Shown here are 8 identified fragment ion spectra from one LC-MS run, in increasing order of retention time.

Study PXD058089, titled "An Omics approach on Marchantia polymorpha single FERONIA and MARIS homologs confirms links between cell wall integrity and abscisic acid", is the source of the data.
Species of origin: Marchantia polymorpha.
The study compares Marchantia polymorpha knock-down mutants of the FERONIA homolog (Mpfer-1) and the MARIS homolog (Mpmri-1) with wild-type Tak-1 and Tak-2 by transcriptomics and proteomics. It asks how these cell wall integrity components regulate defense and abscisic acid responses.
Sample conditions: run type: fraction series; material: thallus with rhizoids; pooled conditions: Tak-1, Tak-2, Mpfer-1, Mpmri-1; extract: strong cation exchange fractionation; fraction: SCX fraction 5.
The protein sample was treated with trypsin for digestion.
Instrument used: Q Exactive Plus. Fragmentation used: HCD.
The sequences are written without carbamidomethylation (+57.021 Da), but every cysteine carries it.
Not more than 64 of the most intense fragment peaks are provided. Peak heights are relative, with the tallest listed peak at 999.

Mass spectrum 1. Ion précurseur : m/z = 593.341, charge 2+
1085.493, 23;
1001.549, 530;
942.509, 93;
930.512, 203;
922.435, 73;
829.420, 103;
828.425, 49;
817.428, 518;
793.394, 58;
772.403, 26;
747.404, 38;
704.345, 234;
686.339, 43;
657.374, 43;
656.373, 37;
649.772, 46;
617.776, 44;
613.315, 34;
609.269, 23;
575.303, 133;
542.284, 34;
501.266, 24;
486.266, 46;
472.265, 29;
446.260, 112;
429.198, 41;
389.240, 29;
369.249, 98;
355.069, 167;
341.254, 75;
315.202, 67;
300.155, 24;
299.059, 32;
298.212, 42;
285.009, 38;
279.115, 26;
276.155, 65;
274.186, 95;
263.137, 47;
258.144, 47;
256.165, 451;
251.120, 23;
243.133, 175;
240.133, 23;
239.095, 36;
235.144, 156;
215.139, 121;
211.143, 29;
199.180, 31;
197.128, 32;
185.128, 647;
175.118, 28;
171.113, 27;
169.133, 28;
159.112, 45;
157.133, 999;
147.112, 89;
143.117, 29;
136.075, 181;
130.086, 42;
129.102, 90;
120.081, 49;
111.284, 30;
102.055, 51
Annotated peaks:
y1 +K	147.11
y2 +E	276.16
y3 +I	389.24
y4 +G	446.26
y5 +E	575.30
y6 +E	704.35
y7 +L	817.43
y8 +I	930.51
y9 +A	1001.55
b2 +AI	185.13
b3 +A	256.17
b4 +I	369.25
y1-H2O	129.10
y1-NH3	130.09
y2-H2O	258.14
y6-H2O	686.34
a2	157.13
a4	341.25
int. GI-CO	143.12
int. GI	171.11
int. LE-CO	215.14
int. LE	243.13
int. IAI	298.21
int. EGI	300.16
int. LEEG	429.20
imm. E	102.06
Proposed peptide: AIAILEEGIEK
Probability: 0.99
Alternative assignments: none
Matched intensity: 71%; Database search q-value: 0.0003; Stretches of unproven order: A1-I2

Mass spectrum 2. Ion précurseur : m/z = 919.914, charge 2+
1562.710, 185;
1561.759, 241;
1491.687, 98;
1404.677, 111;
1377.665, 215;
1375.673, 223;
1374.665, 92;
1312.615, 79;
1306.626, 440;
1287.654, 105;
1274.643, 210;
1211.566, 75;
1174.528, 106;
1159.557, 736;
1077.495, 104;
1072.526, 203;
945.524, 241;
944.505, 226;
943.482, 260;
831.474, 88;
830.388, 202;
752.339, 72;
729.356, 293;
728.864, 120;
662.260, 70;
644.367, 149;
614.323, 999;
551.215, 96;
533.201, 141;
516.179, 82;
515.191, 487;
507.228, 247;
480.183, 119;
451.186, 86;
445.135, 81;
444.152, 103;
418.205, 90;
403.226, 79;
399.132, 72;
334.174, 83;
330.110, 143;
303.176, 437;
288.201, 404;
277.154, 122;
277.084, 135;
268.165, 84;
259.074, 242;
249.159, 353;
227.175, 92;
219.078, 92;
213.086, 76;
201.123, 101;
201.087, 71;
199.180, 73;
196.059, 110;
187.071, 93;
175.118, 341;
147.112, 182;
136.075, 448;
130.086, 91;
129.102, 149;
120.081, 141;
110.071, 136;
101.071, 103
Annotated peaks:
y1 +R	175.12
y2 +Q	303.18
y3 +D	418.21
y5 +PV	614.32
y6 +D	729.36
y8 +LT	943.48
y9 +E	1072.53
y10 +S	1159.56
y11 +F	1306.63
y12 +A	1377.67
b2 +EM[+15.9949]	277.08
b5 +ANA	533.20
b2-CH4SO	213.09
b2-H2O	259.07
b3-H2O	330.11
b4-H2O	444.15
b4-NH3	445.14
b5-H2O	515.19
b5-NH3	516.18
b6-H2O	662.26
int. M[+15.9949]A	219.08
imm. Q	101.07
imm. F	120.08
Proposed peptide: EM[+15.9949]ANAFSELTDPVDQR
Probability: 0.99
Alternative assignments: none
Matched intensity: 50%; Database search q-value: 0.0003; From protein: Lysine--tRNA ligase (AXG93_2852s1540, A0A176WLD0); Stretches of unproven order: E1-M2, A3-N4, L9-T10, P12-V13

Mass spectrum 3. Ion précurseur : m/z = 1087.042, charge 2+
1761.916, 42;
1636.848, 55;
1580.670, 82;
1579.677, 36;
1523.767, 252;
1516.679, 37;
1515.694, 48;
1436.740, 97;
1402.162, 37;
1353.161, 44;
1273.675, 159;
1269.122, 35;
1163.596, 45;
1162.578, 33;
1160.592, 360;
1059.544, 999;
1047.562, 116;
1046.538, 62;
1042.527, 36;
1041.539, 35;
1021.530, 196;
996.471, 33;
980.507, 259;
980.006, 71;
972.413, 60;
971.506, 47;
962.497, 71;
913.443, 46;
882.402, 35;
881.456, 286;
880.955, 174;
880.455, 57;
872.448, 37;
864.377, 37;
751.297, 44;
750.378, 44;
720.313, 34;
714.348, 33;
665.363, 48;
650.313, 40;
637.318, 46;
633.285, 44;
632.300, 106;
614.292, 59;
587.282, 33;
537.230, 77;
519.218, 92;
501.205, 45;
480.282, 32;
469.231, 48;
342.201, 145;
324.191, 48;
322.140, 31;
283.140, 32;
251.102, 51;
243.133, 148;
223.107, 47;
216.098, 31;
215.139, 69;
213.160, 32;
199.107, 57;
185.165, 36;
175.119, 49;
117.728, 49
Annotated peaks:
y4	480.28
y6 +NA	665.36
y9 +PAE	962.50
y10 +P	1059.54
y11 +T	1160.59
y12 +L	1273.68
y13 +Y	1436.74
y14 +S	1523.77
y15 +I	1636.85
b2 +SY	251.10
b3 +A	322.14
b5 +NT	537.23
b6 +I	650.31
y10-H2O	1041.54
y10-NH3	1042.53
b5-H2O	519.22
b6-H2O	632.30
b6-NH3	633.29
b7-NH3	720.31
b8-H2O	882.40
b9-NH3	996.47
a2	223.11
int. TP	199.11
int. TI	215.14
int. NT	216.10
Proposed peptide: SYANTISYLTPPAENAGLYK
Probability: 0.99
Alternative assignments: none
Matched intensity: 51%; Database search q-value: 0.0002; From protein: magnesium chelatase (AXG93_2210s1010, A0A176VWT1); Stretches of unproven order: S1-Y2, N4-T5, P12-E14, N15-A16, G17-K20

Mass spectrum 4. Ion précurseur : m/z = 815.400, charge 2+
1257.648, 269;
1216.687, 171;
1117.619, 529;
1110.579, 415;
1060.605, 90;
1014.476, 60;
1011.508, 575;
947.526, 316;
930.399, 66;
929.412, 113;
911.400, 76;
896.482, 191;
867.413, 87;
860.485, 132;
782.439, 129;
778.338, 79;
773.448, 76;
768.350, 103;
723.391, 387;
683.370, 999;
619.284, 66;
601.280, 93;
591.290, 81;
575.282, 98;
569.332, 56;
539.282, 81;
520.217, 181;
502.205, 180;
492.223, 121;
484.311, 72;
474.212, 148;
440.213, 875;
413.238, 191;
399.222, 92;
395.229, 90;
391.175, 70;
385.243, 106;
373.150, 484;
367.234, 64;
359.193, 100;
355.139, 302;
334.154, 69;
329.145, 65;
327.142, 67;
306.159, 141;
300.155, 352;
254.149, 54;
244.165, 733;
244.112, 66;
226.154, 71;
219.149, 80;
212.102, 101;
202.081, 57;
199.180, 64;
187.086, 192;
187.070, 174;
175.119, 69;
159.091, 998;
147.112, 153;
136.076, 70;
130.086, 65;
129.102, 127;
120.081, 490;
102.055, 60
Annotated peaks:
y1 +K	147.11
y2 +P	244.17
y3 +D	359.19
y6 +PNL	683.37
y7 +V	782.44
y8 +N	896.48
y9 +D	1011.51
y10 +V	1110.58
y11 +F	1257.65
b2 +EG	187.07
b3 +W	373.15
b4 +F	520.22
b5 +V	619.28
y1-H2O	129.10
y1-NH3	130.09
y2-H2O	226.15
b3-H2O	355.14
b4-H2O	502.21
b5-H2O	601.28
b8-H2O	929.41
b8-NH3	930.40
a1	102.06
a4	492.22
a5	591.29
int. PN	212.10
int. WF-CO	306.16
int. VDN	329.15
int. WF	334.15
int. GWF	391.18
int. PNLD	440.21
imm. F	120.08
imm. W	159.09
Proposed peptide: EGWFVDNVPNLDPK
Probability: 0.99
Alternative assignments: none
Matched intensity: 67%; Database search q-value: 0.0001; From protein: MPN domain-containing protein (AXG93_1817s1060, A0A176VLR1); Stretches of unproven order: E1-G2, P9-L11
Probably co-isolated: EGLLVGISSGAATAAAIK [z=2] - b3 300.16, b4 413.24, b6 569.33, y9 773.45, y10 860.49, y13 1117.62, y14 1216.69

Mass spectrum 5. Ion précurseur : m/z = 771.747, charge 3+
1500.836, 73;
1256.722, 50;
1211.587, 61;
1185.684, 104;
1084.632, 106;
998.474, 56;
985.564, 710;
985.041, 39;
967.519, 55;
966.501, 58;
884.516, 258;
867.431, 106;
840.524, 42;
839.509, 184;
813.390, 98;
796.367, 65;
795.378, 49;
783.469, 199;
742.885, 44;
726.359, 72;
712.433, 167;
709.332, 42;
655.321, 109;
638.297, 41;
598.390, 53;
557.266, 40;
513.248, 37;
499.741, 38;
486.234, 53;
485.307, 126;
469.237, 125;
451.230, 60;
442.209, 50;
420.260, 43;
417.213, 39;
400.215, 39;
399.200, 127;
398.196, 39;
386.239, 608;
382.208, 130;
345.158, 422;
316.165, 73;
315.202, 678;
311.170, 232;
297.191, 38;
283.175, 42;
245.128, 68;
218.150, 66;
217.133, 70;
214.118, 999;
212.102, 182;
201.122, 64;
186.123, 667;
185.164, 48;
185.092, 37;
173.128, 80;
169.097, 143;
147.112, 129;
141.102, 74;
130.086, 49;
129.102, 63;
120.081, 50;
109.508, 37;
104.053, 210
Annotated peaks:
y1 +K	147.11
y2 +A	218.15
y3 +P	315.20
y4 +A	386.24
y5 +V	485.31
y6 +L	598.39
y7 +N	712.43
y8 +A	783.47
y9 +T	884.52
y10 +T	985.56
y11 +V	1084.63
y12 +T	1185.68
y13 +A	1256.72
y15 +PF	1500.84
y20++	985.04
b2 +NV	214.12
b3 +M	345.16
b4 +P	442.21
b6 +NV	655.32
b7 +A	726.36
b8 +S	813.39
y1-H2O	129.10
y1-NH3	130.09
y2-NH3	201.12
y3-H2O	297.19
b6-NH3	638.30
b7-NH3	709.33
b8-H2O	795.38
b8-NH3	796.37
b12-H2O	1211.59
a2	186.12
int. AP-CO	141.10
int. AP	169.10
int. SP	185.09
int. PN	212.10
int. PF-CO	217.13
int. PF	245.13
int. PNV	311.17
int. PFA	316.17
int. PNVA	382.21
int. TANL	400.22
int. PFAT	417.21
int. PNVAS	469.24
imm. M	104.05
imm. F	120.08
Proposed peptide: NVMPNVASPFATVTTANLVAPAK
Probability: 0.99
Alternative assignments: none
Matched intensity: 87%; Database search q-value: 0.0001; Stretches of unproven order: N1-V2, N5-V6, P9-F10

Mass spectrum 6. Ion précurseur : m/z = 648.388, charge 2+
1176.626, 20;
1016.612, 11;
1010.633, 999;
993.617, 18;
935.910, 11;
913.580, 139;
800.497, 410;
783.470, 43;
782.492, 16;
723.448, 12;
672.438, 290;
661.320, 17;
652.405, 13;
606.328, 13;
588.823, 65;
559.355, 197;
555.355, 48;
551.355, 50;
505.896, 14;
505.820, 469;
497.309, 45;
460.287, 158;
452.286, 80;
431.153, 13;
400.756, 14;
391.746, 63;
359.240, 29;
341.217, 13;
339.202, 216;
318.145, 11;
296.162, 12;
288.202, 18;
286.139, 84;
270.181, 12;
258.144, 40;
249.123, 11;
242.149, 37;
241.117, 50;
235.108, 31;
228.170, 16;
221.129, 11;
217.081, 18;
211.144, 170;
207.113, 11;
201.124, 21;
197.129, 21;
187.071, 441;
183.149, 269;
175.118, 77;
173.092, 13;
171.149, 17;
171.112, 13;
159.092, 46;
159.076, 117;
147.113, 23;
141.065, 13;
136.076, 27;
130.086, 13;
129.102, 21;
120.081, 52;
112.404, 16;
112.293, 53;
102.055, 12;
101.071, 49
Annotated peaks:
y1 +R	175.12
y2 +L	288.20
y3 +A	359.24
y4 +T	460.29
y5 +V	559.36
y6 +L	672.44
y7 +Q	800.50
y7++	400.76
y8 +L	913.58
y9 +P	1010.63
y9++	505.82
y10++ +V	555.36
b2 +DA	187.07
b3 +V	286.14
y7-H2O	782.49
y7-NH3	783.47
y7-H2O++	391.75
y9-NH3++	497.31
b6-H2O	606.33
a2	159.08
a3	258.14
int. AV	171.11
int. TA	173.09
int. PL-CO	183.15
int. VP	197.13
int. VT	201.12
int. PL	211.14
int. LQ	242.15
int. PLQ	339.20
int. QLV	341.22
int. PLQL	452.29
int. PLQLV	551.36
int. PLQLVT	652.41
imm. Q	101.07
Proposed peptide: DAVPLQLVTALR
Probability: 0.99
Alternative assignments: none
Matched intensity: 88%; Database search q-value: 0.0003; Stretches of unproven order: D1-A2

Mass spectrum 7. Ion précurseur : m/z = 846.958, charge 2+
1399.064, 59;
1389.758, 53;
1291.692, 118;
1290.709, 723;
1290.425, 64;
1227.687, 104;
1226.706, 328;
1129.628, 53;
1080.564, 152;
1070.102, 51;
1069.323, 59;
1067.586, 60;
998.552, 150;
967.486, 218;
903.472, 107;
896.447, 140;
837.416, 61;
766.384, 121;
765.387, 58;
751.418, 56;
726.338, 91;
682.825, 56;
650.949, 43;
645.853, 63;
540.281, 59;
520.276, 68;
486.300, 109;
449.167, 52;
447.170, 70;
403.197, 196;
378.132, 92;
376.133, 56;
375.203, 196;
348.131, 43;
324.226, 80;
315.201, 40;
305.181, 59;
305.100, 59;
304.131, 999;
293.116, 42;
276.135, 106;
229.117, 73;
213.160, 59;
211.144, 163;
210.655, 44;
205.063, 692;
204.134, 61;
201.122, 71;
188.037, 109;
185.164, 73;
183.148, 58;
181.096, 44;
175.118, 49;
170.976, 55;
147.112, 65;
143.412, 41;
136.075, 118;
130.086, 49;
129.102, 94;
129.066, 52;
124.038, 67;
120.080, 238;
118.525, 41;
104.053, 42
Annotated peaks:
y1 +K	147.11
y4 +FM[+15.9949]V	540.28
y6 +AD	726.34
y8 +GI	896.45
y9 +A	967.49
y10 +I	1080.56
y12 +PL	1290.71
y12++	645.85
y13 +V	1389.76
b2 +GM[+15.9949]	205.06
b3 +V	304.13
b4 +V	403.20
y1-H2O	129.10
y1-NH3	130.09
y3-H2O	375.20
y12-CH4SO	1226.71
a3	276.14
int. AG	129.07
int. PL-CO	183.15
int. PL	211.14
int. PLI	324.23
imm. M	104.05
imm. F	120.08
Proposed peptide: GM[+15.9949]VVPLIAGIADFM[+15.9949]VK
Probability: 0.99
Alternative assignments: none
Matched intensity: 63%; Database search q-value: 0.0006; Stretches of unproven order: G1-M2, P5-L6, G9-I10, A11-D12, F13-V15

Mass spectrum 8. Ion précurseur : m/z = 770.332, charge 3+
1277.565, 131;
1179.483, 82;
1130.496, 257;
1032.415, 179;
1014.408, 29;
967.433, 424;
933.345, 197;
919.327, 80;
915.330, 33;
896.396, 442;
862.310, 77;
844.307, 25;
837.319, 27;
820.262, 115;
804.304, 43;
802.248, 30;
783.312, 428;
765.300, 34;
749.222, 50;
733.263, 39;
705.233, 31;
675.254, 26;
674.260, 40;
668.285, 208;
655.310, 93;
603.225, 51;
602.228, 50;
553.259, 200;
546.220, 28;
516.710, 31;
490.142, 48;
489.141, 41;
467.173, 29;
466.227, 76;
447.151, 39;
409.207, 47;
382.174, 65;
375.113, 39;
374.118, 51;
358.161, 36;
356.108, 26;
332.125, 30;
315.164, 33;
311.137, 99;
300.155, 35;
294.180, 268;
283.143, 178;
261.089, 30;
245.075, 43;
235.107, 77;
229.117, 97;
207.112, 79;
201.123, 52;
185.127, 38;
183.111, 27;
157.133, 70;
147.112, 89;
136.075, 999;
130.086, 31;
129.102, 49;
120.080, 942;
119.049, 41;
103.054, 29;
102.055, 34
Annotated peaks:
y1 +K	147.11
y2 +F	294.18
y3 +D	409.21
y4 +G	466.23
y5 +S	553.26
y6 +D	668.29
y7 +D	783.31
y8 +L	896.40
y9 +A	967.43
y10 +Y	1130.50
y11 +F	1277.57
b2 +ID	229.12
b3 +E	358.16
b5 +ED	602.23
b6 +M	733.26
b7 +E	862.31
b8 +A	933.35
b9 +V	1032.42
b10 +F	1179.48
y1-H2O	129.10
y1-NH3	130.09
y7-H2O	765.30
b7-H2O	844.31
b8-H2O	915.33
b9-H2O	1014.41
a2	201.12
int. AL-CO	157.13
int. AL	185.13
int. YA-CO	207.11
int. YA	235.11
int. DE	245.08
int. ME	261.09
int. FY-CO	283.14
int. EAV	300.16
int. FY	311.14
int. MEA	332.13
int. DEE-H2O	356.11
int. DEE	374.12
int. DDSG	375.11
int. FYA	382.17
int. DMEA	447.15
int. DEED	489.14
imm. E	102.06
imm. F	120.08
imm. Y	136.08
Proposed peptide: IDEEDMEAVFYALDDSGDFK
Probability: 0.99
Alternative assignments: none
Matched intensity: 88%; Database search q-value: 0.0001; From protein: Ion transport domain-containing protein (AXG93_509s1530, A0A176W9B8); Stretches of unproven order: I1-D2, E4-D5